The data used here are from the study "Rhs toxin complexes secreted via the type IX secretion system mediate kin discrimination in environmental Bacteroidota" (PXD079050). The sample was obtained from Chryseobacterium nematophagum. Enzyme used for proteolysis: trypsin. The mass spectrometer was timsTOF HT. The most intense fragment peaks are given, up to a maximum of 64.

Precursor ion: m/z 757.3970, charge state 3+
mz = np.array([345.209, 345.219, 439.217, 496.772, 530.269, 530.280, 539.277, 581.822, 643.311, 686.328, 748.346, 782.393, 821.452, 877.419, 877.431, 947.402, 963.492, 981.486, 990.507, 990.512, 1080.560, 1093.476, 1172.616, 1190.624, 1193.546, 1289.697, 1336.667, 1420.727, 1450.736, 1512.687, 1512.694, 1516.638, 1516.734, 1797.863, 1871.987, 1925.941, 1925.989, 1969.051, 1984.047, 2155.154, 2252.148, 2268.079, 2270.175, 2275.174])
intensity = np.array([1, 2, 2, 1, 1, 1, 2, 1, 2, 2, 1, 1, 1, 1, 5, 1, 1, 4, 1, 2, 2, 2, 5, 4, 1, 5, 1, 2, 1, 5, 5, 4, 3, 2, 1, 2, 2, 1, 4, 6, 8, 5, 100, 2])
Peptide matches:
1. DGINSRPHISIVC[Carbamidomethyl]NFSKPTK [almost certain]
PTMs: carbamidomethylation on C13
Monoisotopic mass: 2269.1637 Da
Error: +2.4 ppm
Assignments: 345.209 y3, 439.217 b8^2, 530.269 b10-18^2, 539.277 b10^2, 643.311 b6, 782.393 b14^2, 821.452 y7, 877.431 b8, 963.492 b17^2, 981.486 y8, 990.512 b9, 1080.560 y9, 1172.616 b11-18, 1190.624 b11, 1289.697 b12, 1797.863 b16, 1925.941 b17, 2155.154 y19, 2270.175 precursor